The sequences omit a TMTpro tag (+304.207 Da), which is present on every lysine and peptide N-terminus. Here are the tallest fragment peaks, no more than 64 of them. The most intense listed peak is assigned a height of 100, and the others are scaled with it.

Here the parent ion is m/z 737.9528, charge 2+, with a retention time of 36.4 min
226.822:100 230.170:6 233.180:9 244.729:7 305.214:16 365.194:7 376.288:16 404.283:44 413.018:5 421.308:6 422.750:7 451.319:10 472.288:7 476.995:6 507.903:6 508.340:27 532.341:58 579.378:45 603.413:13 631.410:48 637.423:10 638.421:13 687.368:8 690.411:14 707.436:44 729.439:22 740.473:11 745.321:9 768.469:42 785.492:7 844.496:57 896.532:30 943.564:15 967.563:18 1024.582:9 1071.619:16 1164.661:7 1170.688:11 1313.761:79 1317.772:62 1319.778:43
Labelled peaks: [(451.32, "y1+"), (508.34, "y2+"), (579.38, "y3+"), (707.44, "y4+"), (844.50, "y5+"), (422.75, "y5++"), (943.56, "y6+"), (472.29, "y6++"), (1071.62, "y7+"), (404.28, "b1+"), (532.34, "b2+"), (631.41, "b3+"), (768.47, "b4+"), (896.53, "b5+"), (967.56, "b6+"), (1024.58, "b7+"), (690.41, "y4-NH3+"), (376.29, "a1+"), (603.41, "a3+"), (740.47, "a4+"), (729.44, "precursor-NH3++"), (365.19, "int QVH"), (305.21, "intact tag")]
Assignment: VQVHQAGK
Match confidence: 0.99
Chemical formula: C53[13C]14H113N15[15N]4O17
Calculated monoisotopic mass: 1473.8913 Da
Precursor mass error: -0.2 ppm
Backbone bonds with an ion: 7 of 7
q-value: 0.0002
From protein: Beta sliding clamp (dnaN, Q6MRS0)
Protein positions: 59-66
Species: Bdellovibrio bacteriovorus
Precursor neutral mass: 1473.891 Da
Residues whose order the peaks leave open: none

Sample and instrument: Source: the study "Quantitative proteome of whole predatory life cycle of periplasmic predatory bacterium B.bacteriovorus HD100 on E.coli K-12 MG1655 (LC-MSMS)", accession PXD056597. The sample comes from Bdellovibrio bacteriovorus HD100. The sample: strain: HD100 and K-12 MG1655; material: cell pellet; genotype: wild type; medium: Ca/HEPES buffer. Proteins were digested with trypsin. Data were collected on Orbitrap Fusion Lumos.